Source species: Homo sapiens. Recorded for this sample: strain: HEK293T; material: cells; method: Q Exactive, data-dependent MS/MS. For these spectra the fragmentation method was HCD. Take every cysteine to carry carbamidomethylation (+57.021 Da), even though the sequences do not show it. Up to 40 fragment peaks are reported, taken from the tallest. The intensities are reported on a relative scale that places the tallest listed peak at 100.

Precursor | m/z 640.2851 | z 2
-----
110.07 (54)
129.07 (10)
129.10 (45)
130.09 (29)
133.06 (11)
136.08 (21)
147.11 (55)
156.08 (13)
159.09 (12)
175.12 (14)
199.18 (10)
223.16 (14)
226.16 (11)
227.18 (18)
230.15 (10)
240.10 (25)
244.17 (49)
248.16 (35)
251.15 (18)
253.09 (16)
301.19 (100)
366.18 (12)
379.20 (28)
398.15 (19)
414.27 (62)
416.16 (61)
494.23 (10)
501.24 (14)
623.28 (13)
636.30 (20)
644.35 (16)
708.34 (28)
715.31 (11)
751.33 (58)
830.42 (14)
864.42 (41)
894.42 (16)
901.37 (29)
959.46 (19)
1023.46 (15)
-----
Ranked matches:
* YDHLDAADMTK (prob. 99%)
Mods: none; Monoisotopic mass: 1278.5551 Da; Mass error: +0.5 ppm; Matched intensity: 57%; Bond coverage: 9 of 10; Source protein: Heat shock 70 kDa protein 4 (HSPA4, P34932); Location: 723-733; Precursor neutral mass: 1278.556 Da
Peak annotations:
-----
110.07 (54) imm(H)
129.07 (10) ?
129.10 (45) y1-H2O
130.09 (29) y1-NH3
133.06 (11) ?
136.08 (21) imm(Y)
147.11 (55) y1
156.08 (13) ?
159.09 (12) ?
175.12 (14) ?
199.18 (10) ?
223.16 (14) int. HL-CO
226.16 (11) ?
227.18 (18) ?
230.15 (10) y2-H2O
240.10 (25) ?
244.17 (49) ?
248.16 (35) y2
251.15 (18) int. HL
253.09 (16) int. DH
301.19 (100) ?
366.18 (12) int. DHL
379.20 (28) y3
398.15 (19) b3-H2O
414.27 (62) ?
416.16 (61) b3
494.23 (10) y4
501.24 (14) y9++
623.28 (13) ?
636.30 (20) y6
644.35 (16) ?
708.34 (28) ?
715.31 (11) b6
751.33 (58) y7
830.42 (14) ?
864.42 (41) y8
894.42 (16) ?
901.37 (29) b8
959.46 (19) ?
1023.46 (15) ?
-----